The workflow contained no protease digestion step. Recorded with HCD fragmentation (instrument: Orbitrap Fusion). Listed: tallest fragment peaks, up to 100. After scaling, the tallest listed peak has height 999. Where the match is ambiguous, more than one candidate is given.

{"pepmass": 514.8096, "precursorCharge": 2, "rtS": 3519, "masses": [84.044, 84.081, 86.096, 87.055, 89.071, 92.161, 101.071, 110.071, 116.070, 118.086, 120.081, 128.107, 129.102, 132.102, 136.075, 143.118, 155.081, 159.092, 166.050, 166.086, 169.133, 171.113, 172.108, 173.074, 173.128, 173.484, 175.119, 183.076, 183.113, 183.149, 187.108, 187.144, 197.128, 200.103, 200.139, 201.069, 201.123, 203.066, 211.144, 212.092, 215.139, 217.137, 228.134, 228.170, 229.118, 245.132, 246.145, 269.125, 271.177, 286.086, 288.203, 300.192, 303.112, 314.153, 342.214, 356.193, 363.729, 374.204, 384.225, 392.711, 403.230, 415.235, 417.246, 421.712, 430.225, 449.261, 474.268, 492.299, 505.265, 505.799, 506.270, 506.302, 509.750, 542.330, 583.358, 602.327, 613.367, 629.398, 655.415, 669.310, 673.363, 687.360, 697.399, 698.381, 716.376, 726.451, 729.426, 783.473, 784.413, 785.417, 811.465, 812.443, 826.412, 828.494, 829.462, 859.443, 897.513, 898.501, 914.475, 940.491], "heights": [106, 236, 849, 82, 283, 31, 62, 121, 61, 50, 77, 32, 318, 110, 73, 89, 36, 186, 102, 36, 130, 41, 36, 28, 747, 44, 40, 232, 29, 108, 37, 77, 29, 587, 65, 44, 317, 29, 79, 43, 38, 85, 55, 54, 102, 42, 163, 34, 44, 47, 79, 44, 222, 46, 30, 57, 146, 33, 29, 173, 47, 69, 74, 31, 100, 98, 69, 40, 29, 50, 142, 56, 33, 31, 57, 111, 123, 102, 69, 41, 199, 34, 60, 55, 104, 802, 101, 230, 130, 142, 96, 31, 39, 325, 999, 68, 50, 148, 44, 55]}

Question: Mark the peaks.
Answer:
132.102	y1 +L
246.145	y2 +N
374.204	y3 +Q
729.426	y6 +KNL
828.494	y7 +V
201.123	b2 +SI
300.192	b3 +V
542.330	b5 +KN
655.415	b6 +L
783.473	b7 +Q
897.513	b8 +N
449.261	b8^2+
228.134	y2-18
229.118	y2-17
356.193	y3-18
811.465	y7-17
183.113	b2-18
173.128	a2
505.799	p-18^2+
342.214	VKN internal
84.044	imm Q-17
84.081	imm K-17
86.096	imm L/I
87.055	imm N
101.071	imm Q
506.302	p-18^2+ isotope

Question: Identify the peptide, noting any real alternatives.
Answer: SIVKNLQNL, 99%
Probably mixed in: AQCPIVERL, charge 2, m/z 514.78; its peaks: b2 200.103, y2 288.203, b3 303.112, y3 417.246, y5 629.398, y6 726.451, y7 829.462